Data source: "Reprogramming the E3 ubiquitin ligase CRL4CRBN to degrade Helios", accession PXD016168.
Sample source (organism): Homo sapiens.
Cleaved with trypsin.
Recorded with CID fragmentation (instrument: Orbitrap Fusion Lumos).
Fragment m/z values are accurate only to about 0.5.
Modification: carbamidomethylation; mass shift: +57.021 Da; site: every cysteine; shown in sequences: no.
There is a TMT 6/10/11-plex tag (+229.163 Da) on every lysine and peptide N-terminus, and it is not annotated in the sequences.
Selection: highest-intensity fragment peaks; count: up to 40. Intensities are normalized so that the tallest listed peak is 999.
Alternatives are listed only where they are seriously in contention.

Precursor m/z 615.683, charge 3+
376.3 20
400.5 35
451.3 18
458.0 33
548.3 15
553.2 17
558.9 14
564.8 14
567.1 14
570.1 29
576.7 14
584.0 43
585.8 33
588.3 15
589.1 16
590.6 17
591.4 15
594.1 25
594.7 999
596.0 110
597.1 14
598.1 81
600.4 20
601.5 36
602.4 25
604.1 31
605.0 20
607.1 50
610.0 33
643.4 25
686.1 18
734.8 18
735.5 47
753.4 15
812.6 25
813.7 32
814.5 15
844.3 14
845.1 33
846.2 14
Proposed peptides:
1) M[Oxidation]PAVGTEDRPLGK, 0.90
PTMs: oxidation on M1 | Bond coverage: 3 of 12 | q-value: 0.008 | From protein: Mediator of RNA polymerase II transcription subunit 13-like (MED13L, Q71F56) | Protein's organism: Homo sapiens | Order taken from the database: M1-V4, G5-R9, P10-G12
Fragment annotation:
m/z 376.3: y(1)
m/z 643.4: y(4)
m/z 601.5: y(9)^2